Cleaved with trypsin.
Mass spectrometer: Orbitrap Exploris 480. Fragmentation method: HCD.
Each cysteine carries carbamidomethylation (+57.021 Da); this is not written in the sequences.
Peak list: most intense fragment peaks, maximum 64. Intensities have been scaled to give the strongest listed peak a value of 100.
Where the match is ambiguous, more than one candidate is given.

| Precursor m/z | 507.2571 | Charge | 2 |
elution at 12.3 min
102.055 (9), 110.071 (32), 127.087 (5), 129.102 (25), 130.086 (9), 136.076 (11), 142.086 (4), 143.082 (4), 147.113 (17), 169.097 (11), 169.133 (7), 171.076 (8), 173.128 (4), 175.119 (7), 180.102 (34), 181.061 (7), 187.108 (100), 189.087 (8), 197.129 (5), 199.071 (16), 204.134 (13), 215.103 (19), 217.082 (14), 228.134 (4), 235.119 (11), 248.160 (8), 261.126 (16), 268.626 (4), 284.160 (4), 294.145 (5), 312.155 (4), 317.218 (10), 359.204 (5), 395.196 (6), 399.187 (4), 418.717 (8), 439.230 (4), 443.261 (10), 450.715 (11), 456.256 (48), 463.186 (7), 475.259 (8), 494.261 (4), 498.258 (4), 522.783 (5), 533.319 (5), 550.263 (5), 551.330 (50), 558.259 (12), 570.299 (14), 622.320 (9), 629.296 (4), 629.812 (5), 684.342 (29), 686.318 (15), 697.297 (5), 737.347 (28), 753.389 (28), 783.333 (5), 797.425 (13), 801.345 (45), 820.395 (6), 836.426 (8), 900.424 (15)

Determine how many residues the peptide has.
Peptide length = 9 residues.

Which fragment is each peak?
y1 +K = 147.113; y2 +G = 204.134; y3 +L = 317.218; y5 +PH = 551.330; y7 +SD = 753.389; y8 +M[+15.9949] = 900.424; y8^2+ = 450.715; b2 +IM[+15.9949] = 261.126; b4 +SD = 463.186; b6 +PH = 697.297; y1-H2O = 129.102; y1-NH3 = 130.086; y2-NH3 = 187.108; y8-CH4SO = 836.426; y8-CH4SO^2+ = 418.717; b2-CH4SO = 197.129; b3-CH4SO = 284.160; b4-CH4SO = 399.187; p-CH4SO^2+ = 475.259; p-H2O^2+ = 498.258; immonium H = 110.071

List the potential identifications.
1) IM[+15.9949]SDPHLGK: 0.99
Probably mixed in: DVDGAYM[+15.9949]TK/2 at m/z 508.22, with b2 = 215.103; y2 = 248.160; y3 = 395.196; y4 = 558.259; y5 = 629.296; y6 = 686.318; y7 = 801.345